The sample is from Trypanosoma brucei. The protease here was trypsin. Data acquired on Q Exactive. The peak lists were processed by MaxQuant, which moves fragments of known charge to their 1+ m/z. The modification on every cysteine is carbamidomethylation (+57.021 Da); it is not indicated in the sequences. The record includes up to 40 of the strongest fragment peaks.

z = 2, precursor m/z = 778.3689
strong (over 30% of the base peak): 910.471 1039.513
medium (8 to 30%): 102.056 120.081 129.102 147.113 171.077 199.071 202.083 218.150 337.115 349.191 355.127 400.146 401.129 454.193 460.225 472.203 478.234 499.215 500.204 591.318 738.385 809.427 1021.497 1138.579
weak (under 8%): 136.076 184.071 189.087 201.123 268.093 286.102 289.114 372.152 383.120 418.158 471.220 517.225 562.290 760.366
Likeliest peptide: ESSNVETAFIEMAK - 0.99
Mods: none; Molecular formula: C66H106N16O25S; Share of listed intensity explained: 85%; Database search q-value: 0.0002; Protein: Small GTP-binding protein Rab1, putative (Tb08.12O16.530, D6XMQ7); Organism: Trypanosoma brucei; Neutral mass: 1554.723 Da
Annotated peaks: 102.056 a(1), 120.081 Imm-F, 129.102 y(1)-H2O, 147.113 y(1), 184.071 internal SN-H2O, 189.087 a(2), 199.071 b(2)-H2O, 201.123 y(2)-NH3, 202.083 internal SN, 218.150 y(2), 286.102 b(3)-H2O, 289.114 internal SSN, 349.191 y(3), 400.146 b(4)-H2O, 401.129 b(4)-NH3, 418.158 b(4), 460.225 y(4)-H2O, 478.234 y(4), 499.215 b(5)-H2O, 500.204 b(5)-NH3, 517.225 b(5), 591.318 y(5), 738.385 y(6), 809.427 y(7), 910.471 y(8), 1021.497 y(9)-H2O, 1039.513 y(9), 1138.579 y(10)